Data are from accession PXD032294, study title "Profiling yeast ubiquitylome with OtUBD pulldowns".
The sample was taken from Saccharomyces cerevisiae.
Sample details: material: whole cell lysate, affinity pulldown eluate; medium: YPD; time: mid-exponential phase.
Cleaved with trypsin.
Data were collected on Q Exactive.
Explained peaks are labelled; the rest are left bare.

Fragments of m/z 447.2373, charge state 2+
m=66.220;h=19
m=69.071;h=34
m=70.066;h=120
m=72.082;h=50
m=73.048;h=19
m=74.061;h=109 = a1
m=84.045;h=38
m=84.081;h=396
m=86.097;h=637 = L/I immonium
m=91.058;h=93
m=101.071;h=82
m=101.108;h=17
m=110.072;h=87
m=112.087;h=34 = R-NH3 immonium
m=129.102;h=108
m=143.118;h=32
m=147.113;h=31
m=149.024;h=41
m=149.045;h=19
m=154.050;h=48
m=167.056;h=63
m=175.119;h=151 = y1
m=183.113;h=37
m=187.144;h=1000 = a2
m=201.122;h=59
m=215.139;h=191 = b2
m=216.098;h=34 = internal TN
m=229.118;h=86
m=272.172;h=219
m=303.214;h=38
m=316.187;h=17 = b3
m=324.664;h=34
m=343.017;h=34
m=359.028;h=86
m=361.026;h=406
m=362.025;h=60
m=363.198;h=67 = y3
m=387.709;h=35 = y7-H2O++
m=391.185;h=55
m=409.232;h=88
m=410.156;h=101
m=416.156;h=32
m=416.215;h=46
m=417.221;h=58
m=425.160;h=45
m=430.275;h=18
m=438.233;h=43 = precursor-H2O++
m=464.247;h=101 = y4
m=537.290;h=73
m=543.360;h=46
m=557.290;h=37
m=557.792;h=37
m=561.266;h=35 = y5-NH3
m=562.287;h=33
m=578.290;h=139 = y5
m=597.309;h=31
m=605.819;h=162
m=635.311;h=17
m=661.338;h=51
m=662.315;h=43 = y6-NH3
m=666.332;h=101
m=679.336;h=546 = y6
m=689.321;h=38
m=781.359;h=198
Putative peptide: TLTNTSTR, 99%
Modified residues: none; Formula: C35H64N12O15; Bonds covered: 5 of 7; From protein: Long-chain-fatty-acid--CoA ligase 3 (FAA3, P39002); Position in protein: 340-347; Precursor neutral mass: 892.460 Da; Order not shown by the fragments: T1-L2, S6-T7